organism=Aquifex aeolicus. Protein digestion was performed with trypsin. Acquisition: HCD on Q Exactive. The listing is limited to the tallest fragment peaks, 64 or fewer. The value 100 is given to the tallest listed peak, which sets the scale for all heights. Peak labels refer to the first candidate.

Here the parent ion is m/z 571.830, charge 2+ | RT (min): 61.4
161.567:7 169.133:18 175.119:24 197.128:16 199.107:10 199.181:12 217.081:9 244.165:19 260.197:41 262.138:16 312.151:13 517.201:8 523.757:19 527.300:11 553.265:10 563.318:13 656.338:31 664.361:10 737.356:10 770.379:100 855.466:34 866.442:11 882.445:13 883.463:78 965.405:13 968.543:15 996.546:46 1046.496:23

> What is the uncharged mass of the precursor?
M = (m/z − 1.00728) × 2 = 1141.645 Da.

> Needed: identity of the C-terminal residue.
Lysine (K)

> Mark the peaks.
| m/z | ion |
|---|---|
| 244.17 | y4++ |
| 260.20 | y2+ |
| 563.32 | p-NH3++ |
| 656.34 | b5+ |
| 770.38 | b6+ |
| 855.47 | a7+ |
| 866.44 | b7-NH3+ |
| 883.46 | b7+ |
| 968.54 | y8-H2O+ |
| 996.55 | b8+ |

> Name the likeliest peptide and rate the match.
1) REQLENILK: 99%

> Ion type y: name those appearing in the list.
y2 and y4.

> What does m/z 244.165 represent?
Peak m/z 244.165 -> y4++: the last 4 residues (NILK), charge 2+.

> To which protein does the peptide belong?
Uncharacterized MscS family protein aq_812 (aq_812, O66994), residues 277 to 285.